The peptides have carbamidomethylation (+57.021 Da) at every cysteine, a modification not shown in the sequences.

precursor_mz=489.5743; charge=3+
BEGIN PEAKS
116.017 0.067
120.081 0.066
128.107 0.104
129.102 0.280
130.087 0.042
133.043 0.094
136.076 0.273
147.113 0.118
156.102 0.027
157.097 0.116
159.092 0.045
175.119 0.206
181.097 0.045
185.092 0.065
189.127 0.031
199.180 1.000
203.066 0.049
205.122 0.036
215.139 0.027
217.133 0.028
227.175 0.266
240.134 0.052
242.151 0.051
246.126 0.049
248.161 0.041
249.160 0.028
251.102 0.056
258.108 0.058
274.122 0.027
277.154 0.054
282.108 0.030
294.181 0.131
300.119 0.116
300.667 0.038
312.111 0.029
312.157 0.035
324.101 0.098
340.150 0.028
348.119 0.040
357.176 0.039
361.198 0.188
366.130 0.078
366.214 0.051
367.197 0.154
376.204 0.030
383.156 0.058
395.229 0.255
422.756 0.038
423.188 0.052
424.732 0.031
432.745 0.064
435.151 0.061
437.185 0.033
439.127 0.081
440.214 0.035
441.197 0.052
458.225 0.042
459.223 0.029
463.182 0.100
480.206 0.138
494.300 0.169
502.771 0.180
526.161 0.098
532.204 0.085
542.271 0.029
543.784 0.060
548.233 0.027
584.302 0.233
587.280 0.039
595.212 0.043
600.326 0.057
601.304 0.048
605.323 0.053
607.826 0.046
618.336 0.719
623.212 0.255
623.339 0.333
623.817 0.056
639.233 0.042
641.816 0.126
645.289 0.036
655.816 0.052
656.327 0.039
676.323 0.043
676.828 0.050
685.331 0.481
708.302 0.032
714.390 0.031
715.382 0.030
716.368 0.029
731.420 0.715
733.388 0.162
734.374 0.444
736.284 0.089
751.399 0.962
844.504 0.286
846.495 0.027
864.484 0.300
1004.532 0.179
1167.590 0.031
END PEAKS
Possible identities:
  PSDYCIIEKWR, probability 99%
PTMs: only the fixed ones
Molecular formula: C66H99N17O19S
Backbone bonds with an ion: 9 of 10
Interpreted peaks: 133.043 -> imm C(cam), 136.076 -> imm Y, 157.097 -> a2+, 159.092 -> imm W, 175.119 -> y1+, 185.092 -> b2+, 282.108 -> b3-H2O+, 300.119 -> b3+, 300.667 -> y4-H2O++, 348.119 -> internal-SDY-H2O, 361.198 -> y2+, 366.130 -> internal-SDY, 366.214 -> y5++, 422.756 -> y6++, 437.185 -> internal-YCI, 439.127 -> internal-DYC, 463.182 -> b4+, 502.771 -> y7++, 526.161 -> internal-SDYC, 584.302 -> y8++, 600.326 -> y4-H2O+, 601.304 -> y4-NH3+, 618.336 -> y4+, 623.212 -> b5+, 641.816 -> y9++, 676.323 -> y10-H2O++, 676.828 -> y10-H2O++ 13C, 685.331 -> y10++, 714.390 -> y5-NH3+, 731.420 -> y5+, 844.504 -> y6+, 1004.532 -> y7+, 1167.590 -> y8+

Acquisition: Sample conditions: run type: standard. MS/MS fragmentation: HCD. No biological sample was used; the peptides were synthesised.